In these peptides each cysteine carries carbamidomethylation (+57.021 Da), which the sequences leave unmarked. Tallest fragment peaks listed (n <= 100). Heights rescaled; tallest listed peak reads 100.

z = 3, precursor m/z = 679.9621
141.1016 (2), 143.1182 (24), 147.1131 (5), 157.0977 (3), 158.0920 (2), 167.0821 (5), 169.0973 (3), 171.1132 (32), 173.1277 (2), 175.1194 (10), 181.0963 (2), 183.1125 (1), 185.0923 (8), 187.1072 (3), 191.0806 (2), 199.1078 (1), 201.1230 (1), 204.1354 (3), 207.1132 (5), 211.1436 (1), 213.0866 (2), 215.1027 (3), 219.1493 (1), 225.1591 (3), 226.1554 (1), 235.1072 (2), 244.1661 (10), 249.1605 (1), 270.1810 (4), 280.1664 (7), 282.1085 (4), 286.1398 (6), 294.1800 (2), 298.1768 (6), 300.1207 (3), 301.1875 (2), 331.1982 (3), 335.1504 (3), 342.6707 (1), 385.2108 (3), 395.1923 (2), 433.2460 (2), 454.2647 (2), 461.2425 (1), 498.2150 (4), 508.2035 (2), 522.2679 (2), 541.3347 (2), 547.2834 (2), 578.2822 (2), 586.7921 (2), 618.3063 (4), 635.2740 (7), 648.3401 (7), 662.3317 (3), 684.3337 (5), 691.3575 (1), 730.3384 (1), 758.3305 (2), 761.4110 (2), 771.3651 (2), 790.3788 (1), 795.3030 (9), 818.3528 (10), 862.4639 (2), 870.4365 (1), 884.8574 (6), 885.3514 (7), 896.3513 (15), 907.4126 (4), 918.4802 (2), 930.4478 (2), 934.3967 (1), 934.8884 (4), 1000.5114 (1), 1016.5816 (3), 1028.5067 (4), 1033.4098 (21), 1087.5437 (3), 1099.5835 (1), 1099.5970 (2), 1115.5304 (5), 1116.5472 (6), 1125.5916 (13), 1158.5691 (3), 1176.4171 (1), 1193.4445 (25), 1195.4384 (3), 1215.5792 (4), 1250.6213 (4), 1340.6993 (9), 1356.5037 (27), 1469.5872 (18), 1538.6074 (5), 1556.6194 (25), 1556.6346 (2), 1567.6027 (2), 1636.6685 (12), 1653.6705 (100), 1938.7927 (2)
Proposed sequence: VAVDPSLYCHTCHYCR 0.99
Mods: only the fixed ones
Calculated monoisotopic mass: 2036.8655 Da
Bond coverage: 15 of 15
Precursor neutral mass: 2036.864 Da
Ion assignments: 1653.6705 y12; 171.1132 b2; 1356.5037 y9; 1193.4445 y8; 1556.6194 y11; 143.1182 a2; 1033.4098 y7; 1469.5872 y10; 896.3513 y6; 175.1194 y1; 795.3030 y5; 185.0923 internal PS; 885.3514 y13^2+ 13C; 635.2740 y4; 280.1664 internal PSL-18; 286.1398 internal AVD; 298.1768 internal PSL; 884.8574 y13^2+; 1538.6074 y11-18; 167.0821 internal PS-18; 498.2150 y3; 282.1085 internal DPS-18; 270.1810 b3; 300.1207 internal DPS; 215.1027 internal VD; 335.1504 y2; 385.2108 b4; 157.0977 internal PS-28; 187.1072 internal VD-28; 1938.7927 y15; 758.3305 internal PSLYCH; 213.0866 internal DP; 508.2035 y7-18^2+; 173.1277 internal SL-28; 158.0920 y1-17; 461.2425 internal PSLY; 201.1230 internal SL; 1176.4171 y8-17; 183.1125 internal SL-18; 934.3967 y14^2+

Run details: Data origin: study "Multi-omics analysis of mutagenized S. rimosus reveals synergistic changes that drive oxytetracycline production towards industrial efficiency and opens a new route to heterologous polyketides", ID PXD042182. The material is from Streptomyces rimosus subsp. rimosus. Conditions of this sample: material: cells. Proteins were cut into peptides with trypsin. Acquisition was done on Q Exactive HF. Fragment m/z values are singly charged equivalents where a charge could be assigned, and as recorded otherwise.